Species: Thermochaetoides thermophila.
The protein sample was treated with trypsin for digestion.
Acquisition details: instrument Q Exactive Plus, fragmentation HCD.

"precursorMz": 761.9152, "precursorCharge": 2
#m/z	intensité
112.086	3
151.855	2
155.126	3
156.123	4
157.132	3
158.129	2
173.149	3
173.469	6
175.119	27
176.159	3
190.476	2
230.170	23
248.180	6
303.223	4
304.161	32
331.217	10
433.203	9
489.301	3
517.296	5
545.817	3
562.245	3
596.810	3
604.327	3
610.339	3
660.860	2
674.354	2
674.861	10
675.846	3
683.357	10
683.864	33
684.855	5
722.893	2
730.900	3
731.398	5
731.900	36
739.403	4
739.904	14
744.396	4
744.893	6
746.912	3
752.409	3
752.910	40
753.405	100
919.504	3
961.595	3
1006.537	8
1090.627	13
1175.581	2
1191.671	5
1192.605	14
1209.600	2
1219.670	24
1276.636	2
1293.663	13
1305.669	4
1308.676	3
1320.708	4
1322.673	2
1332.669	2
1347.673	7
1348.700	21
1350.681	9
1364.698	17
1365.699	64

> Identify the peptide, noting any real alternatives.
(tmt)-TWSK(tmt)EEER
Estimated confidence: 0.99

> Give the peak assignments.
imm R-NH3 (112.086), y1 (175.119), whole tag (230.170), a1 (303.223), y2 (304.161), b1 (331.217), y3 (433.203), a2 (489.301), b2 (517.296), b5 2+ (545.817), y4 (562.245), y7 2+ (596.810), b3 (604.327), b6 2+ (610.339), b7 2+ (674.861), precursor-H2O 2+ (752.910), precursor-NH3 2+ (753.405), y5 (919.504), y6 (1006.537), b5 (1090.627), y7-NH3 (1175.581), a6 (1191.671), y7 (1192.605), b6 (1219.670), b7 (1348.700)

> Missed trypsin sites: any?
1, on the C-terminal side of K4.

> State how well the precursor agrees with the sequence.
The theoretical value, m/z 761.9169, yields a relative error of -2.3 ppm.